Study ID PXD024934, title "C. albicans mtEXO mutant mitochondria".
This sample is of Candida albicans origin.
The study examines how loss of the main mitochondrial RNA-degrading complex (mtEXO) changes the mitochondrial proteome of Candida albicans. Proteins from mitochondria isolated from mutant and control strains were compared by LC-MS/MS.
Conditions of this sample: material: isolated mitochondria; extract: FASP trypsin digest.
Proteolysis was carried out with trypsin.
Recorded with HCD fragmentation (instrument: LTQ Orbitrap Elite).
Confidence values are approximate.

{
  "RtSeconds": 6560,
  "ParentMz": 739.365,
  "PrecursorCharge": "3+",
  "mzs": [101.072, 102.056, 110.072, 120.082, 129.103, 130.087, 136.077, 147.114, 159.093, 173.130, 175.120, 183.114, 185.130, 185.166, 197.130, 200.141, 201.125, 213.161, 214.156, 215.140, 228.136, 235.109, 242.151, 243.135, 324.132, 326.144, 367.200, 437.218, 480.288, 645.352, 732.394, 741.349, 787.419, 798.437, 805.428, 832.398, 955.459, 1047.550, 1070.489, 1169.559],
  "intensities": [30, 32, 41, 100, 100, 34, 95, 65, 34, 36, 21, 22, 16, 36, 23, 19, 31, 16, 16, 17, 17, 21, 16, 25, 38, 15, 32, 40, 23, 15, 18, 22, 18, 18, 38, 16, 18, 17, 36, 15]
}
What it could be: {"GEHIPATVLEVDSC[+57.0215]EVLGYK": "90%"}
Chemical formula: C97H154N24O33S
Calculated mass: 2215.0831 Da
Backbone bonds with an ion: 9 of 19
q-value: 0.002
Residues the ladder does not order: G1-H3, P5-V8, L9-E10, S13-V16, G18-Y19
Assigned peaks:
* 147.114 = y1
* 367.200 = y3
* 480.288 = y4
* 955.459 = y8
* 1070.489 = y9
* 1169.559 = y10
* 324.132 = b3
* 437.218 = b4
* 805.428 = b8
* 1047.550 = b10
* 129.103 = y1-H2O
* 130.087 = y1-NH3
* 787.419 = b8-H2O
* 173.130 = int TV-CO
* 183.114 = int TV-H2O
* 185.166 = int VL-CO
* 201.125 = int TV
* 213.161 = int VL
* 215.140 = int LE-CO
* 243.135 = int LE
* 102.056 = E immonium
* 110.072 = H immonium
* 136.077 = Y immonium